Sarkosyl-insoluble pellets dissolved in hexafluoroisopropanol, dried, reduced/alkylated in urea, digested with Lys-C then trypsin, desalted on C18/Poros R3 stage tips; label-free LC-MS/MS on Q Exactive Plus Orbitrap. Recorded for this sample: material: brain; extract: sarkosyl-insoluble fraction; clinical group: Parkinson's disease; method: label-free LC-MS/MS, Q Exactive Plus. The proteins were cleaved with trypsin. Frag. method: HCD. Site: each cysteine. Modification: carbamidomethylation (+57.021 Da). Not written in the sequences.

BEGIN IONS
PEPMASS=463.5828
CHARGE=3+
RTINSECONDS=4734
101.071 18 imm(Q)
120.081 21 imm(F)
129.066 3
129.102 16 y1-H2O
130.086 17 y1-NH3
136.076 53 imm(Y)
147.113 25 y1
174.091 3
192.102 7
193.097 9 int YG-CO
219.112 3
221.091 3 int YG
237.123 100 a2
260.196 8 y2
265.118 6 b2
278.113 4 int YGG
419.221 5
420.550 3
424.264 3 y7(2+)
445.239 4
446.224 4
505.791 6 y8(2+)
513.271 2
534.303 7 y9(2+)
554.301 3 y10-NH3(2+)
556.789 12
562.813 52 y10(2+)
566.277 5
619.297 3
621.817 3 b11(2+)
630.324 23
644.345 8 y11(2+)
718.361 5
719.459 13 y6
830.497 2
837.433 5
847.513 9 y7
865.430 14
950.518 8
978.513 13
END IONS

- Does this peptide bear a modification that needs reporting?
  Negative.

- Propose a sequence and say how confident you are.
  TYGGYQGRVFLK
Probability correct: 0.99

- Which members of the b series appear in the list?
  b2 and b11.

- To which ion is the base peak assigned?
  At m/z 237.123: a2, corresponding to the first 2 residues (TY), charge 1+, minus CO.

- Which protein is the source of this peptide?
  Hyaluronan and proteoglycan link protein 1 (HAPLN1, P10915), residues 104 to 115.

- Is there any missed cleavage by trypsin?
  1 left uncut: after R8.